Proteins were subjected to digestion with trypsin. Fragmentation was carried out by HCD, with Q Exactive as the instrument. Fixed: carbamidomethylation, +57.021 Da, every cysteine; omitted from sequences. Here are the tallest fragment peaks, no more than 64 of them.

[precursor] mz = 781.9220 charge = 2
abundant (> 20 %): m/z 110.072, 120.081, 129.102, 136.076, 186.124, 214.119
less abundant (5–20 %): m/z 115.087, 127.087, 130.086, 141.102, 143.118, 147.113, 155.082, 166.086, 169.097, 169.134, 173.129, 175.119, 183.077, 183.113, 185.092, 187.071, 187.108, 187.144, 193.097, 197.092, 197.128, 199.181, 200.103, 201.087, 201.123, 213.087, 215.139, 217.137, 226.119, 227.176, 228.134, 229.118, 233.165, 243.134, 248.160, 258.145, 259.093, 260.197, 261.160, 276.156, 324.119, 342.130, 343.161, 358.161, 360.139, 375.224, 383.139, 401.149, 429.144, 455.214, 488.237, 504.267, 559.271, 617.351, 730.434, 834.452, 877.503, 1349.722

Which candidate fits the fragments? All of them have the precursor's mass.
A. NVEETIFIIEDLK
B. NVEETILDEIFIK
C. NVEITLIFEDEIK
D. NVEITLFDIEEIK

A. b and y ions with a match: 10 for A, 6 for B, 6 for C and 5 for D.

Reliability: almost certain, 99%
Peaks accounted for: imm F 120.081 | y1-H2O 129.102 | y1-NH3 130.086 | y1 147.113 | a2 186.124 | b2-NH3 197.092 | b2 214.119 | y2 260.197 | internal EET-H2O 342.130 | b3 343.161 | internal VEE 358.161 | internal EET 360.139 | y3 375.224 | y4 504.267 | y5 617.351 | y6 730.434 | y7 877.503 | y11 1349.722